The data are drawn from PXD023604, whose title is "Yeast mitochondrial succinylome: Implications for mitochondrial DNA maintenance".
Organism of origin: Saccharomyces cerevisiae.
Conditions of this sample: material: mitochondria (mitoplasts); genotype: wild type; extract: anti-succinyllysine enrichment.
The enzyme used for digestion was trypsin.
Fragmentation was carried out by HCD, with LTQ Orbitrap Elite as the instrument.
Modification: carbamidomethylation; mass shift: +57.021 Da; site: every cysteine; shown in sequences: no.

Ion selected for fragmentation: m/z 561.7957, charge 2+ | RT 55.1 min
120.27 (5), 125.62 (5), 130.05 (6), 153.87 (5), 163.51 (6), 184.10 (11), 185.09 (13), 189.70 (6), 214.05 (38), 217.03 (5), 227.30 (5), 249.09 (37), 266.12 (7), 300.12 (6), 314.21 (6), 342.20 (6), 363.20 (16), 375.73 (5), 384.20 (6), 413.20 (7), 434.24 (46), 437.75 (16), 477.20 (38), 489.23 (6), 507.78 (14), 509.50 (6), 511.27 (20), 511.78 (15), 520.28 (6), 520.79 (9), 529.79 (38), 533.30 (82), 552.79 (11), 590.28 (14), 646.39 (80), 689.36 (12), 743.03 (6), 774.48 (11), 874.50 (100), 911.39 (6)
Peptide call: TM(+15.99)K(+100.02)IVASTR, probability 0.99
Monoisotopic mass: 1121.5751 Da
Share of listed intensity explained: 73%
Bond coverage: 6 of 8
From protein: ATP synthase subunit gamma, mitochondrial (ATP3, P38077)
Species: Saccharomyces cerevisiae
Residues the ladder does not order: S7-R9
What each peak is:
120.27 5 n/a
125.62 5 n/a
130.05 6 n/a
153.87 5 n/a
163.51 6 n/a
184.10 11 n/a
185.09 13 b2-CH4SO
189.70 6 n/a
214.05 38 n/a
217.03 5 n/a
227.30 5 n/a
249.09 37 b2
266.12 7 n/a
300.12 6 n/a
314.21 6 int K(+100.02)I-CO
342.20 6 int K(+100.02)I
363.20 16 y3
375.73 5 n/a
384.20 6 n/a
413.20 7 b3-CH4SO
434.24 46 y4
437.75 16 y7²⁺
477.20 38 b3
489.23 6 n/a
507.78 14 n/a
509.50 6 n/a
511.27 20 y8²⁺
511.78 15 n/a
520.28 6 n/a
520.79 9 n/a
529.79 38 p-CH4SO²⁺
533.30 82 y5
552.79 11 p-H2O²⁺
590.28 14 b4
646.39 80 y6
689.36 12 b5
743.03 6 n/a
774.48 11 n/a
874.50 100 y7
911.39 6 n/a